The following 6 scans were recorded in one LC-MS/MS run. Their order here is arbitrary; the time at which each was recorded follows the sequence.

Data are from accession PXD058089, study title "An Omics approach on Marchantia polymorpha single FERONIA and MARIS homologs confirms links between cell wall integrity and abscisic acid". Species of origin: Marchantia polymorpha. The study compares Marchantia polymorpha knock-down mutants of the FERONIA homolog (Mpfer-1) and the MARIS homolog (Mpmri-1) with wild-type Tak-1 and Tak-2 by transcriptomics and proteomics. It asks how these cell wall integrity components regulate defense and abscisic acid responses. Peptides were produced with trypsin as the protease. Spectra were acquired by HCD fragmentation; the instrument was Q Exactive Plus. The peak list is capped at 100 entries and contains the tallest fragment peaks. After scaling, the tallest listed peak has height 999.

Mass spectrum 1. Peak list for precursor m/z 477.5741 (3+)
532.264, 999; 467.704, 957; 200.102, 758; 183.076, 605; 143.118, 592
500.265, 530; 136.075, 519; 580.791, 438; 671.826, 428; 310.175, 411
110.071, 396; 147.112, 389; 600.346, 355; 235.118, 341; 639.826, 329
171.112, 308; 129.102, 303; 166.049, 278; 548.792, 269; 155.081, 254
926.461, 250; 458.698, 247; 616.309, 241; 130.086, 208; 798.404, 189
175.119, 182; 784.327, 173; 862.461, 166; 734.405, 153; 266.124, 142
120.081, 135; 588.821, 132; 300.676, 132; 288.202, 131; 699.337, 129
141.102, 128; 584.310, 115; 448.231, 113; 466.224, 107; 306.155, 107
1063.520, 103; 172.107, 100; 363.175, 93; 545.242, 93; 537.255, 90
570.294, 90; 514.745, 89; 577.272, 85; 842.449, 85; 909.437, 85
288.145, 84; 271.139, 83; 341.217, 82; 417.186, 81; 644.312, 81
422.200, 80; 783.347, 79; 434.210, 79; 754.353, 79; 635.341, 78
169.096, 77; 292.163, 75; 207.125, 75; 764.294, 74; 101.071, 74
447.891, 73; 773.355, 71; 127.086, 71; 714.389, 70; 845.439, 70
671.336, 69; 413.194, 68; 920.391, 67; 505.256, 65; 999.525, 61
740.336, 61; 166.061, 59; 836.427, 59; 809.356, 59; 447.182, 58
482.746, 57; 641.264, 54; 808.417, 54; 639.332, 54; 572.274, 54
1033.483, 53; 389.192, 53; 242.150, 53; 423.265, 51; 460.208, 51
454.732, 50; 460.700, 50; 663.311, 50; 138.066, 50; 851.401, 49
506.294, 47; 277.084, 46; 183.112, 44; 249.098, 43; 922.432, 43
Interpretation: AQAPHQVEM[Oxidation]IYK (confidence 0.99)
Peaks accounted for: immonium Q 101.07, immonium H 110.07, y1-H2O 129.10, y1-NH3 130.09, immonium Y 136.08, AP-CO internal 141.10, y1 147.11, AP internal 169.10, a2 172.11, b2-NH3 183.08, b2 200.10, PH-CO internal 207.13, PH internal 235.12, HQ internal 266.12, b3 271.14, EM[Oxidation] internal 277.08, y2-H2O 292.16, APH internal 306.16, y2 310.18, PHQ internal 363.18, QAPH internal 434.21, y7-H2O(2+) 454.73, y8-CH4SO(2+) 500.27, b5 505.26, y4-CH4SO 506.29, y8(2+) 532.26, y9-CH4SO(2+) 548.79, y4 570.29, y9-NH3(2+) 572.27, y9(2+) 580.79, y10-CH4SO(2+) 584.31, y10(2+) 616.31, y5-CH4SO 635.34, y11-H2O(2+) 671.34, y11-NH3(2+) 671.83, y5 699.34, y6-CH4SO 734.41, y6 798.40, y7-CH4SO 862.46, y7-NH3 909.44, y7 926.46, y8-CH4SO 999.53, y8 1063.52
Elution time: 36.5 minutes

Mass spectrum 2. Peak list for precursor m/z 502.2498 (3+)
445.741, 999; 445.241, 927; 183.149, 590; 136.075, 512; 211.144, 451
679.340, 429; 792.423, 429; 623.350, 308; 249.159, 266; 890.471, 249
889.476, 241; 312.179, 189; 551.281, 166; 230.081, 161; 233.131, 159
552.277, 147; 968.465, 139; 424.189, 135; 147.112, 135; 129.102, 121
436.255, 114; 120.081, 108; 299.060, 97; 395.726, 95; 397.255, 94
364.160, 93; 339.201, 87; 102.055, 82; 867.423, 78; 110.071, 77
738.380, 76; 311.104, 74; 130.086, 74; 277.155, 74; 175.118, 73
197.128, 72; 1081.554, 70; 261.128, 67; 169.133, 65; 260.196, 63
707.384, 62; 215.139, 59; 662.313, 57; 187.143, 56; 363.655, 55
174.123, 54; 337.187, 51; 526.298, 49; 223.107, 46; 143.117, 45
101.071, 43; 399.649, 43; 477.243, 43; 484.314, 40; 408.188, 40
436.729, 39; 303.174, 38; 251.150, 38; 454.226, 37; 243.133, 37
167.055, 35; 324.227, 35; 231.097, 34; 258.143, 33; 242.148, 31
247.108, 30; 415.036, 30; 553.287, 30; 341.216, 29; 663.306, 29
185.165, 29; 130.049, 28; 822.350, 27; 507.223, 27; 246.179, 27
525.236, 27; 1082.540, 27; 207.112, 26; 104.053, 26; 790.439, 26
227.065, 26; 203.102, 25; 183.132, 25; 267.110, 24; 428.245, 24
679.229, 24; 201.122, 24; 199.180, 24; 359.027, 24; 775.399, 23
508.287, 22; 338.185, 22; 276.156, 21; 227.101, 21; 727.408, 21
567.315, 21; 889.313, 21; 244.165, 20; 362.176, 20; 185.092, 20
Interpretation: LYM[Oxidation]LTEDPEHLK (confidence 0.99)
Peaks accounted for: immonium E 102.06, immonium M 104.05, immonium H 110.07, y1-H2O 129.10, y1-NH3 130.09, immonium Y 136.08, y1 147.11, a2 249.16, y2 260.20, b2 277.16, y5-H2O(2+) 303.17, y5(2+) 312.18, M[Oxidation]LT internal 362.18, PEH internal 364.16, y3 397.26, b3 424.19, PEHL internal 477.24, y4-H2O 508.29, YM[Oxidation]LT internal 525.24, y4 526.30, y5 623.35, y6 738.38, y7 867.42, y8 968.47, y9 1081.55
Probably mixed in: LPLQDVYR, charge 2, m/z 502.28; its peaks: y1 175.12, b2 211.14, b3 324.23, y4 552.28, b5 567.32, y7 890.47
Elution time: 61.2 minutes

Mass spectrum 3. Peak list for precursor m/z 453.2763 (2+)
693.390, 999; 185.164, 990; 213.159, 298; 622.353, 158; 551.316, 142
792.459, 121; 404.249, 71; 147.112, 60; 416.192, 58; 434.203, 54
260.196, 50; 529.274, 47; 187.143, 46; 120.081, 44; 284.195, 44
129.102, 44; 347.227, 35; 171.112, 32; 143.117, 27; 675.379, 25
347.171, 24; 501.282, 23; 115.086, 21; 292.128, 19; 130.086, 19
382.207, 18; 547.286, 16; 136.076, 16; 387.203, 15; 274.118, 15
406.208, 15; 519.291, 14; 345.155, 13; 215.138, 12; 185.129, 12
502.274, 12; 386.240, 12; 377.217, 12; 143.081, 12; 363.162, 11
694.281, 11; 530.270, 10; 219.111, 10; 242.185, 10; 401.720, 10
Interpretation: LVAAFGSIK (confidence 0.99)
Peaks accounted for: AA-CO internal 115.09, immonium F 120.08, y1-H2O 129.10, y1-NH3 130.09, AA internal 143.08, VA-CO internal 143.12, y1 147.11, VA internal 171.11, a2 185.16, b2 213.16, AF internal 219.11, y2-H2O 242.19, y2 260.20, FGS-H2O internal 274.12, b3 284.20, FGS internal 292.13, AAFG internal 347.17, y3 347.23, AFGS internal 363.16, y4-H2O 386.24, y4 404.25, y5 551.32, y6 622.35, y7-H2O 675.38, y7 693.39, y8 792.46
Elution time: 62.5 minutes

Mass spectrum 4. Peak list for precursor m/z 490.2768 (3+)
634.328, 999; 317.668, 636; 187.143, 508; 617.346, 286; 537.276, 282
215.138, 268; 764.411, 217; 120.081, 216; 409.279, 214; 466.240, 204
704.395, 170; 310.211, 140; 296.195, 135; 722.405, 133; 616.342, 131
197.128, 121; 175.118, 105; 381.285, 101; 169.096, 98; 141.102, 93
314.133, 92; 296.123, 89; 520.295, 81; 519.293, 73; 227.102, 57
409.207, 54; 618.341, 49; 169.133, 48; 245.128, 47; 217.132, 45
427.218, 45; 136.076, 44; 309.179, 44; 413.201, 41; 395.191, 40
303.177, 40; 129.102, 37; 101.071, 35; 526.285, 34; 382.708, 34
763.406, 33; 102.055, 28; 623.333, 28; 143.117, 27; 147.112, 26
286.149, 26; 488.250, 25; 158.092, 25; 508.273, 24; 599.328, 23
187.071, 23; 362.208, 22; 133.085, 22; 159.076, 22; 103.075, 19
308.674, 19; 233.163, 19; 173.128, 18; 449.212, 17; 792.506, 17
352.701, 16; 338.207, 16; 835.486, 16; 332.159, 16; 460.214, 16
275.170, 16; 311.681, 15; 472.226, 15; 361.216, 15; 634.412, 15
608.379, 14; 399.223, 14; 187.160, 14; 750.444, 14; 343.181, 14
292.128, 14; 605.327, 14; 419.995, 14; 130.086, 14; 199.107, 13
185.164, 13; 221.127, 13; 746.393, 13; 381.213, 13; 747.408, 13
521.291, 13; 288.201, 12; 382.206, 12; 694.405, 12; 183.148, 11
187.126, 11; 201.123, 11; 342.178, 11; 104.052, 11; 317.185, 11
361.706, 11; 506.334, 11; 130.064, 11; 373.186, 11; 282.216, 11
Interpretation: VPVIPESIPAYQR (confidence 0.99)
Peaks accounted for: immonium Q 101.07, immonium E 102.06, immonium Y 136.08, PA-CO internal 141.10, y1-NH3 158.09, PA internal 169.10, a2 169.13, SI-CO internal 173.13, y1 175.12, b2 197.13, PE-CO internal 199.11, SI internal 201.12, PE internal 227.10, y2-NH3 286.15, YQ internal 292.13, PES-H2O internal 296.12, b3 296.20, y2 303.18, PVI internal 310.21, PES internal 314.13, y5(2+) 317.67, PAY internal 332.16, a4 381.29, b4 409.28, IPES internal 427.22, y3-NH3 449.21, PAYQ internal 460.21, y3 466.24, b5 506.33, y4 537.28, y5 634.33, b7-H2O 704.40, b7 722.41, y6 747.41, b8 835.49
Elution time: 76.5 minutes

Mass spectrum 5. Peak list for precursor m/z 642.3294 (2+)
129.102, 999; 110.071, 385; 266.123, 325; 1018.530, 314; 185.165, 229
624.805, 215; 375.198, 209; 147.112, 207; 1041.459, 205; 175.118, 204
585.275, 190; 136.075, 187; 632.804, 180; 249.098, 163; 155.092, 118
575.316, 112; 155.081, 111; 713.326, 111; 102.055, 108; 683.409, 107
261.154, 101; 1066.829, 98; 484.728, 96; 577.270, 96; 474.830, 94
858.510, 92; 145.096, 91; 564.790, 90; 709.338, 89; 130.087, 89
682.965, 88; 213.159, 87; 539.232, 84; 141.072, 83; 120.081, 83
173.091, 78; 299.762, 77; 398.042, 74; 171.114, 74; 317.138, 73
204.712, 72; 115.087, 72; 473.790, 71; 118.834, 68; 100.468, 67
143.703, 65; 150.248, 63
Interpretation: HQC[Carbamidomethyl]IVATVNGGK (confidence 0.99)
Peaks accounted for: immonium H 110.07, y1-H2O 129.10, y1-NH3 130.09, y1 147.11, b2-NH3 249.10, y3 261.15, b2 266.12, y4 375.20, b4 539.23, y11-H2O(2+) 564.79, y6 575.32, b6 709.34, y9 858.51, y10 1018.53
Elution time: 26.6 minutes

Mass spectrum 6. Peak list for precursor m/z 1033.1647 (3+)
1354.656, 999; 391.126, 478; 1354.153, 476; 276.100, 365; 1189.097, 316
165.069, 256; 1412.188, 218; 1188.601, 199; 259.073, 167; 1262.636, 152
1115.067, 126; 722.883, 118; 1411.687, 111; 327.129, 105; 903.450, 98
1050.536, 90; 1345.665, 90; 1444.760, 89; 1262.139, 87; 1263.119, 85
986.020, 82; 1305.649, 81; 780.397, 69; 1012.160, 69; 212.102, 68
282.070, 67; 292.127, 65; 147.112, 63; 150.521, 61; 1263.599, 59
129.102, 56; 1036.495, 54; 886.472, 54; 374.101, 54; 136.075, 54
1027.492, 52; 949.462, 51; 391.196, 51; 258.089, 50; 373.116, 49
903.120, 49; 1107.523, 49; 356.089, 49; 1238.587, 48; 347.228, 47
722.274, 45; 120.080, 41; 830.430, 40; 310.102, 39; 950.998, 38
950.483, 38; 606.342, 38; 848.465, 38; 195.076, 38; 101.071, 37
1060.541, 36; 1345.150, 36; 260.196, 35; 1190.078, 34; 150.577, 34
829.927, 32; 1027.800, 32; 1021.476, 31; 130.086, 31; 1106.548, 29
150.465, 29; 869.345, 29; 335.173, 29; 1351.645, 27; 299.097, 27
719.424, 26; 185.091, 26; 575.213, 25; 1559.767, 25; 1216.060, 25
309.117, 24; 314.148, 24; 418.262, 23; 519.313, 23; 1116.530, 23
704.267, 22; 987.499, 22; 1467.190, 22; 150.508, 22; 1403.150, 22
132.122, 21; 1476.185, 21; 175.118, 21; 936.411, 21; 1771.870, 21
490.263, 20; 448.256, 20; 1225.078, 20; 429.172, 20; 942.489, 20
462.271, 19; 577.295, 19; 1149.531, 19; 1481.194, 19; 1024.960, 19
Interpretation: M[Oxidation]QDPSFFEEAQLVDVREPDEISTASIK (confidence 0.99)
Peaks accounted for: immonium Q 101.07, immonium F 120.08, y1-H2O 129.10, y1-NH3 130.09, y1 147.11, PS internal 185.09, b2-CH4SO 212.10, b2-H2O 258.09, b2-NH3 259.07, y2 260.20, b2 276.10, b3-CH4SO 327.13, y3 347.23, b3-H2O 373.12, b3-NH3 374.10, b3 391.13, y4 418.26, y5 519.31, b5 575.21, y6 606.34, b6-H2O 704.27, y7 719.42, b6 722.27, y13(2+) 722.88, y14(2+) 780.40, y15(2+) 829.93, y15(2+) iso1 830.43, y8 848.47, b7 869.35, y16(2+) 886.47, y24(3+) 903.12, y24(3+) iso1 903.45, y18(2+) 986.02, p-NH3(3+) 1027.49, y19(2+) 1050.54, y10 1060.54, y20-NH3(2+) 1106.55, y20(2+) 1115.07, y21(2+) 1188.60, y21(2+) iso1 1189.10, y22(2+) 1262.14, y22(2+) iso1 1262.64, y23(2+) 1305.65, y24-H2O(2+) 1345.15, y24-NH3(2+) 1345.67, y24(2+) 1354.15, y24(2+) iso1 1354.66, y25-NH3(2+) 1403.15, y25(2+) 1411.69, y25(2+) iso1 1412.19, y13 1444.76, b26-H2O(2+) 1467.19, b26(2+) 1476.19, y14 1559.77
Elution time: 86.5 minutes